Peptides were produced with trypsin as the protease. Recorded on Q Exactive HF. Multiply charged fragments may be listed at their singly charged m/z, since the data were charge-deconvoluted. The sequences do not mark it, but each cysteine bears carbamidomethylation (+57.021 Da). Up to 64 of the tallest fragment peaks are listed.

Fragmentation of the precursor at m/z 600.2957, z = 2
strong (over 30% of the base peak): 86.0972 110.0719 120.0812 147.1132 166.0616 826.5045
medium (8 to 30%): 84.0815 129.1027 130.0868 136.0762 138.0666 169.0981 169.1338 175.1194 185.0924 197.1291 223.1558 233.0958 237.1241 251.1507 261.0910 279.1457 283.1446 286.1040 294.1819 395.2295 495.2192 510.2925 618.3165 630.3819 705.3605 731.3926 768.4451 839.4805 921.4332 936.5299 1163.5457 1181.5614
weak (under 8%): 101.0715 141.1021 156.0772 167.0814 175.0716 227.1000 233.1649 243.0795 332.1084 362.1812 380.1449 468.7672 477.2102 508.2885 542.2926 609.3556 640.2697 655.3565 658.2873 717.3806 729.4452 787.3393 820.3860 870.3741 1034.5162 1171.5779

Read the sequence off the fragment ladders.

With m/z 600.2957 and charge 2+, the precursor has a neutral mass of 1198.577 Da.

The y ions, taken from the C-terminus, build up from water plus a proton (19.018):
y1 147.1132: +128.0954 = K
y2 294.1819: +147.0687 = F
y3 395.2295: +101.0476 = T
y4 542.2926: +147.0631 = F
y5 705.3605: +163.0679 = Y
y6 820.3860: +115.0255 = D
y7 921.4332: +101.0472 = T
y8 1034.5162: +113.0830 = L/I
The gap from the last y ion to the whole peptide (MH+) is 165.07, which corresponds to H with the terminal +27.99

For the b series, read from the N-terminus and start from a proton (1.007):
b1 166.0616: +165.0543 = H with the terminal +27.99
b2 279.1457: +113.0841 = L/I
b4 495.2192: +216.0735 = tentatively D + T, or E + S, order unknown
b5 658.2873: +163.0681 = Y

Result: (fo)-HLTDYFTFK, 1198.566 Da (calculated). Note that the steps do not separate L from I.

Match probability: 90%
Peaks accounted for: 147.1132 -> y_1, 294.1819 -> y_2, 395.2295 -> y_3, 542.2926 -> y_4, 705.3605 -> y_5, 820.3860 -> y_6, 921.4332 -> y_7, 1034.5162 -> y_8, 166.0616 -> b_1, 279.1457 -> b_2, 495.2192 -> b_4, 658.2873 -> b_5, 129.1027 -> y_1-18, 130.0868 -> y_1-17, 362.1812 -> b_3-18, 477.2102 -> b_4-18, 640.2697 -> b_5-18, 787.3393 -> b_6-18, 138.0666 -> a_1, 251.1507 -> a_2, 380.1449 -> internal-TDY, 84.0815 -> immonium K-17, 86.0972 -> immonium L/I, 110.0719 -> immonium H, 120.0812 -> immonium F, 136.0762 -> immonium Y